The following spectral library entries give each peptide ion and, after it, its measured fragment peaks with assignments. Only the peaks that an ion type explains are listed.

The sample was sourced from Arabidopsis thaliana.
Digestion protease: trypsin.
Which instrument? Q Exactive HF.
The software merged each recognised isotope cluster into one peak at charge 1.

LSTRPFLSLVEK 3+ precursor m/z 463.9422
[120.081, 7] "imm(F)"
[129.102, 9] "y1-H2O"
[130.087, 6] "y1-NH3"
[147.113, 13] "y1"
[173.128, 11] "a2"
[185.165, 1] "internal-LV-CO"
[201.124, 7] "b2"
[213.160, 1] "internal-LV"
[258.144, 9] "y2-H2O"
[276.155, 11] "y2"
[375.223, 6] "y3"
[575.336, 7] "y5"
[674.395, 4] "a6"
[702.390, 6] "b6"
[815.476, 3] "b7"
[902.505, 7] "b8"
[914.541, 1] "y8-H2O"
[932.538, 3] "y8"
[1189.693, 29] "y10"
[1258.715, 8] "y11-H2O"
[1276.726, 100] "y11"
Match confidence: 99%

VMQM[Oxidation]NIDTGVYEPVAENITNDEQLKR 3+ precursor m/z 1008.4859
[231.116, 3] "b2"
[260.106, 3] "internal-MQ"
[268.165, 3] "internal-PVA"
[276.102, 4] "internal-QM[Oxidation]"
[293.112, 6] "internal-YE"
[303.214, 3] "y2"
[359.175, 10] "b3"
[373.171, 3] "internal-DTGV"
[375.169, 3] "internal-M[Oxidation]NI"
[397.209, 4] "internal-EPVA"
[407.141, 2] "internal-MQM[Oxidation]"
[506.211, 6] "b4"
[511.249, 3] "internal-PVAEN"
[603.224, 5] "b5-NH3"
[620.252, 6] "b5"
[673.401, 6] "y5"
[733.338, 9] "b6"
[788.429, 2] "y6"
[848.362, 3] "b7"
[902.470, 7] "y7"
[1003.516, 30] "y8"
[1006.426, 5] "b9"
[1105.500, 7] "b10"
[1116.602, 8] "y9"
[1137.046, 6] "y20-H2O++"
[1230.636, 16] "y10"
[1359.686, 18] "y11"
[1413.682, 3] "y12-NH3"
[1430.719, 30] "y12"
[1609.825, 8] "y14-NH3"
[1626.844, 100] "y14"
[1737.878, 7] "y15-H2O"
[1755.889, 19] "y15"
[1918.954, 19] "y16"
[2075.040, 25] "y18"
[2159.052, 3] "y19-NH3"
[2176.080, 27] "y19"
[2501.212, 3] "y22-NH3"
[2775.320, 17] "y24-H2O"
Match confidence: 90%
Next best: VM[Oxidation]QMNIDTGVYEPVAENITNDEQLKR, probability 10%